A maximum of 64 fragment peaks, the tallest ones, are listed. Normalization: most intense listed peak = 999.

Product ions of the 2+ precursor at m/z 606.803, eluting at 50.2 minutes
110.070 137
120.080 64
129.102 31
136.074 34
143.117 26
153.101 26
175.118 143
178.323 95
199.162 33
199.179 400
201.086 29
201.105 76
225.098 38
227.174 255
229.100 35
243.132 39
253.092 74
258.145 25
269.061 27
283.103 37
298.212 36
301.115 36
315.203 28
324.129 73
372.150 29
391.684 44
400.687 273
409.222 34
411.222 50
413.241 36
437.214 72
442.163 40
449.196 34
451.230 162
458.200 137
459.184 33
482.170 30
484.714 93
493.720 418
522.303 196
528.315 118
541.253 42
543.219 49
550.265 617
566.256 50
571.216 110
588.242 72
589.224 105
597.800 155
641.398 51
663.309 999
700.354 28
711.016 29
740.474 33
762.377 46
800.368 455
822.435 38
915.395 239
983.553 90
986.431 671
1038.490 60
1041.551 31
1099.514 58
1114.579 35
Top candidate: ILADHPDFER
Posterior probability: 0.99
Elemental formula: C54H81N15O17
Monoisotopic mass: 1211.5935 Da
Bonds covered: 8 of 9
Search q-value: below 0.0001
Precursor neutral mass: 1211.591 Da
Cleavage: one end was not made by the enzyme
Order taken from the database: F8-E9
Interpreted peaks: imm(H) 110.070; imm(F) 120.080; y1 175.118; a2 199.179; DH-CO internal 225.098; b2 227.174; DH internal 253.092; b3 298.212; ADH internal 324.129; y6-H2O²⁺ 391.684; y6²⁺ 400.687; b4 413.241; LADH internal 437.214; y7-H2O²⁺ 449.196; y3 451.230; y7²⁺ 458.200; y8-H2O²⁺ 484.714; y8²⁺ 493.720; y9-H2O²⁺ 541.253; y9²⁺ 550.265; y4 566.256; parent-H2O²⁺ 597.800; y5 663.309; b7 762.377; y6 800.368; y7 915.395; y8 986.431; b9 1038.490; y9 1099.514

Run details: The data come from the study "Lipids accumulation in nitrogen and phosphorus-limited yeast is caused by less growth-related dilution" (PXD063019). Organisms in this study: Yarrowia lipolytica and Rhodotorula toruloides. Sample conditions: strain: IFO0880; material: cells; method: label-free data-dependent acquisition, Orbitrap Fusion Lumos. Digested with trypsin. Fragmentation method: HCD.